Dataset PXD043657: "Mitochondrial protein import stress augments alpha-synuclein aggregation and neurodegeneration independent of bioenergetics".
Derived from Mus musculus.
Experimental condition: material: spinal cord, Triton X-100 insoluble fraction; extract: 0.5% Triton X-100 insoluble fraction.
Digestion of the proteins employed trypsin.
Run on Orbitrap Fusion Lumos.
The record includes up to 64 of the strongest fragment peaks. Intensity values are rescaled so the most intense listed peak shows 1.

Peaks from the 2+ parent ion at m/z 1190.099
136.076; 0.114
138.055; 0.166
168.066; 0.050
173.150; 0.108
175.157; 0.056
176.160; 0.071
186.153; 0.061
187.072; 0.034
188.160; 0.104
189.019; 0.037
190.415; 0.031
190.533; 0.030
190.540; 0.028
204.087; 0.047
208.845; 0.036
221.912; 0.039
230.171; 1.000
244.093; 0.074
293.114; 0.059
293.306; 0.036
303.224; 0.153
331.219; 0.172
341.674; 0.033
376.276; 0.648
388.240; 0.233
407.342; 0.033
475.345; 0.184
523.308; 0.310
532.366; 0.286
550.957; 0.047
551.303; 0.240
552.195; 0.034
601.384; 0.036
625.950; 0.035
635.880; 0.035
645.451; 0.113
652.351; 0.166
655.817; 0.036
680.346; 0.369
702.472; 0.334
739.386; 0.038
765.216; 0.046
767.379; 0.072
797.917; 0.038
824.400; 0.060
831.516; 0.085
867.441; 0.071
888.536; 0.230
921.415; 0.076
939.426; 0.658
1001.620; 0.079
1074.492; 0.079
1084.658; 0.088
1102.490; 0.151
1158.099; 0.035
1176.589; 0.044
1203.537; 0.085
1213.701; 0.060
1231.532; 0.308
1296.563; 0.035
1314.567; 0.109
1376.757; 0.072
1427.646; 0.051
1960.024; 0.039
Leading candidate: [TMT6plex]-TGYESGDYEM[Oxidation]LGEGLGVK[TMT6plex]
Assignment confidence: secure, 99%
Competing matches: nothing close
Modifications: a TMT 6/10/11-plex tag on the N-terminus, oxidation on M10 and a TMT 6/10/11-plex tag on K18
Molecular formula: C98[13C]8H165N21[15N]2O36S
Calculated monoisotopic mass: 2378.1717 Da
Intensity explained: 82%
Cleavages seen: 17 of 17
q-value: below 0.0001
Species: Mus musculus
Precursor neutral mass: 2378.183 Da
Order not fixed by the main ion series: none
Fragment assignments: 376.276 -> y1, 475.345 -> y2, 532.366 -> y3, 645.451 -> y4, 702.472 -> y5, 831.516 -> y6, 888.536 -> y7, 1001.620 -> y8, 331.219 -> b1, 388.240 -> b2, 551.303 -> b3, 680.346 -> b4, 767.379 -> b5, 824.400 -> b6, 939.426 -> b7, 1102.490 -> b8, 1231.532 -> b9, 1084.658 -> y9-CH4SO, 1213.701 -> y10-CH4SO, 1376.757 -> y11-CH4SO, 921.415 -> b7-H2O, 1314.567 -> b10-CH4SO, 1427.646 -> b11-CH4SO, 303.224 -> a1, 523.308 -> a3, 652.351 -> a4, 739.386 -> a5, 1074.492 -> a8, 1203.537 -> a9, 1158.099 -> prec-CH4SO++, 187.072 -> internal GE, 244.093 -> internal GEG, 293.114 -> internal YE, 136.076 -> imm Y, 230.171 -> whole tag